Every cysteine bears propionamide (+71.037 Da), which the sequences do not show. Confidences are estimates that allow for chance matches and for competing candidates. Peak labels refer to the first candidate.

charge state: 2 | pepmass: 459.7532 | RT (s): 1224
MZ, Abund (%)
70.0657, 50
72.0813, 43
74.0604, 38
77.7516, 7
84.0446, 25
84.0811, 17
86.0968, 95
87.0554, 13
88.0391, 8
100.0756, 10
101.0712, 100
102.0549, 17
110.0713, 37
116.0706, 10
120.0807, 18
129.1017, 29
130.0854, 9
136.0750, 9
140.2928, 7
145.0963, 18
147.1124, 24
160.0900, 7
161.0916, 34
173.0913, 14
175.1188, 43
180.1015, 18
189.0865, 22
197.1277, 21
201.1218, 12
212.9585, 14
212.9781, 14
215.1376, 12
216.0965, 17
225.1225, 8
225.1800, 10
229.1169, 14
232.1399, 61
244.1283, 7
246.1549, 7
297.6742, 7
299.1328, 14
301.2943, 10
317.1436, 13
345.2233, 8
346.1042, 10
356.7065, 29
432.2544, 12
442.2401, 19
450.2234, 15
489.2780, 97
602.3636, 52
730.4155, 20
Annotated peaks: 101.0712 -> immonium Q, 489.2780 -> y5, 86.0968 -> immonium L/I, 602.3636 -> y6, 175.1188 -> y1, 74.0604 -> a1, 161.0916 -> a2, 356.7065 -> y7-18(2+), 84.0446 -> immonium Q-17, 189.0865 -> b2, 730.4155 -> y7, 299.1328 -> b3-18, 317.1436 -> b3, 432.2544 -> y4, 345.2233 -> y3
Rank 1: TSQLGSGIR (0.99)
Elemental formula: C37H67N13O14
Monoisotopic mass: 917.4930 Da
Error: -1.3 ppm
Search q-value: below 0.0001
Protein match: Utrophin (UTRN, A0AAA9TJR2)
Precursor neutral mass: 917.492 Da
Residues whose order the peaks leave open: T1-S2, G7-I8

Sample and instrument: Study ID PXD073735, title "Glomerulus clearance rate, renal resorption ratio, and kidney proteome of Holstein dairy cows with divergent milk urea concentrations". Source species: Bos taurus. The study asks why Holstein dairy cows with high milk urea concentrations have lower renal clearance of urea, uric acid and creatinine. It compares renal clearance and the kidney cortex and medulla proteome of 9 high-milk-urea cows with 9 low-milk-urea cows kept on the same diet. Sample details: strain: German Holstein; material: kidney cortex and medulla; medium: total mixed ration, 15% crude protein. The digestion used trypsin. Acquired on Q Exactive HF.